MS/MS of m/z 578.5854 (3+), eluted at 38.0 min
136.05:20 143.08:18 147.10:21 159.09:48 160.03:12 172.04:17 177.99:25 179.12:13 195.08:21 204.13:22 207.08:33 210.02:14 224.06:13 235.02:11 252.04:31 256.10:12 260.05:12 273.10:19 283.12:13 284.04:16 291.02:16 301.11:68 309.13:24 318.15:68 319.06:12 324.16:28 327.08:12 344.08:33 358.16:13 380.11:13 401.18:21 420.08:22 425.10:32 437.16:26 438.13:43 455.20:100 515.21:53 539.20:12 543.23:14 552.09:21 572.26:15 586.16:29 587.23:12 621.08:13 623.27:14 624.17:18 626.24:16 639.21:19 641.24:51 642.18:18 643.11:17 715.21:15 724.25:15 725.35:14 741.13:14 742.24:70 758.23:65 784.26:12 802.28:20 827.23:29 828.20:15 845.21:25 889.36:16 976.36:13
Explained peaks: y1 = 147.10, y2 = 204.13, y3 = 318.15, y4 = 455.20, y5 = 641.24, y6 = 742.24, y7 = 889.36, y8 = 976.36, b1 = 207.08, b2 = 344.08, b3 = 401.18, b4 = 515.21, b5 = 586.16, b7 = 758.23, b7 2+ = 380.11, b8 = 845.21, y3-NH3 = 301.11, y4-H2O = 437.16, y4-NH3 = 438.13, y5-H2O = 623.27, b6-NH3 = 626.24, b8-H2O = 827.23, Imm-Y = 136.05, Imm-W = 159.09, b5 M+1 = 587.23, y5 M+1 = 642.18, b8-H2O M+1 = 828.20
First choice: (+43.01)-YHGNAGDSFTWHNGK - 85%
Formula: C76H100N24O24 | Calculated mass: 1732.7342 Da | Intensity explained: 60% | Backbone bonds with an ion: 13 of 14 | Measured neutral mass: 1732.734 Da | Residues the ladder does not order: G6-D7

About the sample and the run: The peptides result from digestion with trypsin. Fragmented using HCD. Low-resolution MS/MS; allow 0.5 m/z on fragment masses.